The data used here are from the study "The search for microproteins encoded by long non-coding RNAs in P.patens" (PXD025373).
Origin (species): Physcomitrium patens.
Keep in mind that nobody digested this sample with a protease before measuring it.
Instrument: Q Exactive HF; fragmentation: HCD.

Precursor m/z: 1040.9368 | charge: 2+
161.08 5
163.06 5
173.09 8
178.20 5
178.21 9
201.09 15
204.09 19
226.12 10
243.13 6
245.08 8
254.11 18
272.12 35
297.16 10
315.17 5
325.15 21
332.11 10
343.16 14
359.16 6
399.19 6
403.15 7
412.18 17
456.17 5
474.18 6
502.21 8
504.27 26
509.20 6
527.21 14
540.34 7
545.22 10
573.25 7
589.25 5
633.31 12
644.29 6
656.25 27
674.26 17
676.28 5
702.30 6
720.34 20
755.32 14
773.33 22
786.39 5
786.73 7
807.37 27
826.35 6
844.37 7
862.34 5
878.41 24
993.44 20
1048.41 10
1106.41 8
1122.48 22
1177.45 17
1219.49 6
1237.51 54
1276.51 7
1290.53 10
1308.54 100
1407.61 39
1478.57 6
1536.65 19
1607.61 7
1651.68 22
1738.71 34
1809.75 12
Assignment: EAAASDEVADEDASSEKDEL
Probability correct: 99%
Lower-ranked matches: nothing close
Elemental formula: C82H129N21O42; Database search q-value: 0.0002; Order taken from the database: E1-A2, K17-L20
Labelled peaks: a2 (173.09) | b2 (201.09) | y2-H2O (243.13) | internal DE (245.08) | b3-H2O (254.11) | b3 (272.12) | a4 (315.17) | b4-H2O (325.15) | internal SDE (332.11) | b4 (343.16) | internal ASDE (403.15) | b5-H2O (412.18) | internal EKDE (502.21) | y4 (504.27) | b6-H2O (527.21) | b6 (545.22) | y5 (633.31) | b7-H2O (656.25) | b7 (674.26) | y6 (720.34) | b8-H2O (755.32) | b8 (773.33) | y7 (807.37) | y15++ (826.35) | b9 (844.37) | y8 (878.41) | y9 (993.44) | y10 (1122.48) | y11-H2O (1219.49) | y11 (1237.51) | y12-H2O (1290.53) | y12 (1308.54) | y13 (1407.61) | y14 (1536.65) | y15 (1651.68) | y16 (1738.71) | y17 (1809.75)